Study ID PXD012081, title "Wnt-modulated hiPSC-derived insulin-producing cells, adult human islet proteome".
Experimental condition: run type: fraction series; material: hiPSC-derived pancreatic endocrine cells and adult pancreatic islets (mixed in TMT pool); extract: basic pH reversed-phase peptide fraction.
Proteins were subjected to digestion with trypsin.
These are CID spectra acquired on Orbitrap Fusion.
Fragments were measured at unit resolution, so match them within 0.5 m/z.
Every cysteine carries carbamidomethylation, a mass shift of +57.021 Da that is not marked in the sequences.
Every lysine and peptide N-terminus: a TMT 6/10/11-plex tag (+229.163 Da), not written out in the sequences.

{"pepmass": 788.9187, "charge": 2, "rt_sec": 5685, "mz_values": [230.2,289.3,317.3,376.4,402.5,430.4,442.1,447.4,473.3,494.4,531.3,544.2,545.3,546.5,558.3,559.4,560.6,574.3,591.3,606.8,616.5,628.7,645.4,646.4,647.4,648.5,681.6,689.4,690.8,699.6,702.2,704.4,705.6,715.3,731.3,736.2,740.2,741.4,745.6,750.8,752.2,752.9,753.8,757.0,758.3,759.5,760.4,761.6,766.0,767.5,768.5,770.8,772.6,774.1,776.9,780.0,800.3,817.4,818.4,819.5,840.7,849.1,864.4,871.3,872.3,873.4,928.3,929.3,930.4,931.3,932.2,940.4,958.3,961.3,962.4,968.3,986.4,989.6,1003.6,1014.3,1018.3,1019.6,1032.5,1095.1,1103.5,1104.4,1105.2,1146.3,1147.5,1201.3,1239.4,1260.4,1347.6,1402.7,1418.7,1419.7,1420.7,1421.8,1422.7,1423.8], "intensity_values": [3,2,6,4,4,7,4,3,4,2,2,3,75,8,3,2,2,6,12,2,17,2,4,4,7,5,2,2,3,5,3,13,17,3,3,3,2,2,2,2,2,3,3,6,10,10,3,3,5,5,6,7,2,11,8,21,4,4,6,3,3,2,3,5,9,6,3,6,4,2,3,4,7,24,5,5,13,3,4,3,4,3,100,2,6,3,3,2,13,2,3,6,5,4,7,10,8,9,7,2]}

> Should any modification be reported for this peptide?
No, none.

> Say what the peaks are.
289.3 = a1, 317.3 = b1, 402.5 = a2, 430.4 = b2, 494.4 = y4, 545.3 = b3, 546.5 = b3 M+1, 591.3 = y5, 616.5 = b4, 759.5 = y6-H2O, 780.0 = prec-H2O²⁺, 800.3 = b6, 961.3 = y8, 962.4 = y8 M+1, 986.4 = b7, 1032.5 = y9, 1147.5 = y10, 1402.7 = b11

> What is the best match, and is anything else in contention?
1. SLDAPSWPGVYR (99%)

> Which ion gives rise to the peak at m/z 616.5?
Assignment for m/z 616.5: b4, i.e. the first 4 residues (SLDA), charge 1+.

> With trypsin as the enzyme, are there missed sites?
The peptide contains none.